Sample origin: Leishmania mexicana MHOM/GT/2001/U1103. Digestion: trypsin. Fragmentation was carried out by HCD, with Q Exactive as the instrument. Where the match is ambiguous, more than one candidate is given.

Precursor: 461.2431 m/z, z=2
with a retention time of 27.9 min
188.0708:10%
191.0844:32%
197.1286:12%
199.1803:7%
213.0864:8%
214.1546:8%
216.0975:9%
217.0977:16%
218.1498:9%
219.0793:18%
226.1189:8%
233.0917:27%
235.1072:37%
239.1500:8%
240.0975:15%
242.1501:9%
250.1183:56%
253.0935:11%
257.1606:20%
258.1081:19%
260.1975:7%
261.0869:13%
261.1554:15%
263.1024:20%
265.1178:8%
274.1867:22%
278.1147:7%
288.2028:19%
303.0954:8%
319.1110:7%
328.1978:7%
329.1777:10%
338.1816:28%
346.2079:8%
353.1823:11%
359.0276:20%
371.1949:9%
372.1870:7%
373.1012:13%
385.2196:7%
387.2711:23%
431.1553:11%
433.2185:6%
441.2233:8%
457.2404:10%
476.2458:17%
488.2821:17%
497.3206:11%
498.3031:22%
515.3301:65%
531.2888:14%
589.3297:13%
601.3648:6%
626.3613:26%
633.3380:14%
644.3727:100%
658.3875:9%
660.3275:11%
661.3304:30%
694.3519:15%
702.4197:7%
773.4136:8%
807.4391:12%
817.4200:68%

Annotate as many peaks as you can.
274.1867 (y2 +VR) | 387.2711 (y3 +I) | 515.3301 (y4 +Q) | 644.3727 (y5 +E) | 807.4391 (y6 +Y) | 278.1147 (b2 +NY) | 257.1606 (y2-NH3) | 497.3206 (y4-H2O) | 498.3031 (y4-NH3) | 626.3613 (y5-H2O) | 261.0869 (b2-NH3) | 250.1183 (a2) | 353.1823 (internal EQI-H2O) | 371.1949 (internal EQI)

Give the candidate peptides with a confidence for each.
* NYEQIVR (prob. 99%)

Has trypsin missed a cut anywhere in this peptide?
No site was missed.